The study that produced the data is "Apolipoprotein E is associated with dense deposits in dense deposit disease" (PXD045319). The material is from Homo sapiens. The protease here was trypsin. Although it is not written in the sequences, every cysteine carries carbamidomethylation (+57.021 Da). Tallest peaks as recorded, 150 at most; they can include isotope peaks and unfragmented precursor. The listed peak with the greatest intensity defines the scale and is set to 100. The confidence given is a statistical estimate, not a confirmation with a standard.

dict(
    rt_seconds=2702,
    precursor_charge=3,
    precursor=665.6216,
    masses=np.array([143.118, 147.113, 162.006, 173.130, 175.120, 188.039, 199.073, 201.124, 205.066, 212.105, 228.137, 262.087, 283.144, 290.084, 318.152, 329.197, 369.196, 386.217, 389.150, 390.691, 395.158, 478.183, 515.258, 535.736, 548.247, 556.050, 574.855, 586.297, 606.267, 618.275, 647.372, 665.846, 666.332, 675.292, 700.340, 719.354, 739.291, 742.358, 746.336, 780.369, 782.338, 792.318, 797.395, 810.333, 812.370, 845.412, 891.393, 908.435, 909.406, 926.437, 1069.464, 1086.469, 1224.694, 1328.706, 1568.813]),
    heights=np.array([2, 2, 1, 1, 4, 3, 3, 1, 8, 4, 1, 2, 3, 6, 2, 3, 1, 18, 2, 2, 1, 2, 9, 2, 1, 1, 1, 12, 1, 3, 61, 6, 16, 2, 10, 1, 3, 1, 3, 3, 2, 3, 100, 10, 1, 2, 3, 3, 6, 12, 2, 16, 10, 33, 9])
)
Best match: GM(+15.99)LCGFGAVCEPNAEGPGR
How sure: confident
Modified residues: oxidation on M2
Chemical formula: C81H127N25O28S3
Calculated mass: 1993.8445 Da
Error: -0.7 ppm
Share of listed intensity explained: 61%
Cleavages seen: 14 of 18
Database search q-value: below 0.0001
From protein: Agrin (AGRN, O00468)
Residues: 174-192
Labelled peaks:
y1 175.120
b2 205.066
internal PN 212.105
internal GAV 228.137
internal CE-CO 262.087
internal PNA 283.144
internal CE 290.084
b3 318.152
y3 329.197
y4-NH3 369.196
y4 386.217
internal VCE 389.150
y8-NH3 2+ 390.691
b4 478.183
y5 515.258
y6 586.297
b6-CH4SO 618.275
b7-CH4SO 675.292
y7 700.340
b7 739.291
b8-CH4SO 746.336
y8-NH3 780.369
a8 782.338
b8-H2O 792.318
y8 797.395
b8 810.333
b9-H2O 891.393
y9-H2O 908.435
b9 909.406
y9 926.437
y10 1086.469